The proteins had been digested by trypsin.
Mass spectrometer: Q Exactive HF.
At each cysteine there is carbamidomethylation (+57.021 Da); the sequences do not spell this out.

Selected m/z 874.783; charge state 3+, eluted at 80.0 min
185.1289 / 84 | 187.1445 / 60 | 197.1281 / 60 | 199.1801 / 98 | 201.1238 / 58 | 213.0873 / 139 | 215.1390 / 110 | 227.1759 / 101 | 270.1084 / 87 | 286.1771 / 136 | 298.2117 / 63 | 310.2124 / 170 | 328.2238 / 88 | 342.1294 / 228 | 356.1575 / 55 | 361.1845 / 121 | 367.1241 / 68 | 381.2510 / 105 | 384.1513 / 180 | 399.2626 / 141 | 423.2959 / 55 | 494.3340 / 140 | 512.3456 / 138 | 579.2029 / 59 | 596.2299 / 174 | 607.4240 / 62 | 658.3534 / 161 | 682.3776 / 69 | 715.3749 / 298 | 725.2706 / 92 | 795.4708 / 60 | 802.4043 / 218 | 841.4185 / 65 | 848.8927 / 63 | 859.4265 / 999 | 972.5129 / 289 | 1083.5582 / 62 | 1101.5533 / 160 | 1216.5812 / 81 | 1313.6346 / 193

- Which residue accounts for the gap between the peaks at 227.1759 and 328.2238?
  The gap is 101.0479, which matches threonine (T), residue mass 101.0477.

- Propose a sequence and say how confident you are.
  - LLTLAISDVPGDNPDEIGSGPTVADR (confidence 99%)

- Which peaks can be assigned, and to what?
  y9 (859.4265), y7 (715.3749), y10 (972.5129), internal PDE (342.1294), y8 (802.4043), y13 (1313.6346), internal PGDN (384.1513), internal PGDNPD (596.2299), b3-H2O (310.2124), y6 (658.3534), y11 (1101.5533), internal LTLA (399.2626), b5-H2O (494.3340), internal PD (213.0873), b5 (512.3456), internal TLA (286.1771), y3 (361.1845), internal LT (215.1390), b2 (227.1759), a2 (199.1801), b3 (328.2238), internal PGD (270.1084), internal LA (185.1289), y12 (1216.5812), y9-H2O (841.4185), y17²⁺ (848.8927), internal LAI (298.2117), b6-H2O (607.4240), internal VP (197.1281), internal LT-CO (187.1445), internal IS (201.1238), b4-H2O (423.2959)

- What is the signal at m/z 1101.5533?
  The identity of the m/z 1101.5533 peak is y11: the last 11 residues (EIGSGPTVADR), charge 1+.

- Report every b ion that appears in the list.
  b2, b3 and b5.

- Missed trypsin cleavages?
  There are none.